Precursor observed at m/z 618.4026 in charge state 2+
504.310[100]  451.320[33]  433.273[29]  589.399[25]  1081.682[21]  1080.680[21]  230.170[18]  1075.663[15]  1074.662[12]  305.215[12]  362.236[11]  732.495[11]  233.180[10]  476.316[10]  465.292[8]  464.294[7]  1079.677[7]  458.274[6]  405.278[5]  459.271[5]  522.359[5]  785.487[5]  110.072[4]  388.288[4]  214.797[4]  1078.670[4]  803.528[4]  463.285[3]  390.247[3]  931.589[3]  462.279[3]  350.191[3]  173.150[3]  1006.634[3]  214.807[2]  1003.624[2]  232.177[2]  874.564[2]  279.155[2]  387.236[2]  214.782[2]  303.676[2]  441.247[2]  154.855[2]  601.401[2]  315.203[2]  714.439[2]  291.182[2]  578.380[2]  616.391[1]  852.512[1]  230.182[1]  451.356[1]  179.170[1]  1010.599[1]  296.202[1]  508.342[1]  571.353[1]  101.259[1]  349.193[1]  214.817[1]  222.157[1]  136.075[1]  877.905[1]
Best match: [+304.2071]-GAAIPAK[+304.2071] (90%)
Mods: a TMTpro tag on the N-terminus and a TMTpro tag on K7; Theoretical neutral mass: 1234.7895 Da; Precursor error: +1.0 ppm; Matched intensity: 50%; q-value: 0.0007; Observed mass: 1234.791 Da; Order not fixed by the main ion series: I4-P5
Labelled peaks:
intact tag 305.215
b1+ 362.236
a2+ 405.278
b2+ 433.273
y1+ 451.320
a3+ 476.316
b3+ 504.310
y2+ 522.359
y3-H2O+ 601.401
b5+ 714.439
y4+ 732.495
b6+ 785.487
y5+ 803.528
y6+ 874.564

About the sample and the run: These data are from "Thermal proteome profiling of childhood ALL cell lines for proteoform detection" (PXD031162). The sample was obtained from Homo sapiens. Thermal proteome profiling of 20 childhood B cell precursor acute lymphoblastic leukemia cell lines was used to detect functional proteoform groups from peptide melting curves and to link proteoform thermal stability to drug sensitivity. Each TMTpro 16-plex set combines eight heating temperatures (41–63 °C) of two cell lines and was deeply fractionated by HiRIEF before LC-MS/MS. Cells heated 3 min at 8 temperatures (41–63 °C), freeze-thaw lysis, soluble fraction digested with Lys-C/trypsin, TMTpro 16-plex labeled (two cell lines per set), HiRIEF fractionation (pI 3-10), nanoLC C18 on Q Exactive HF, DDA top5 HCD. Experimental condition: material: cells; health: childhood B cell precursor acute lymphoblastic leukemia; extract: soluble protein after heat treatment; fraction: 56. Proteins were proteolysed with trypsin. Fragment spectra were generated by HCD and measured on Q Exactive HF.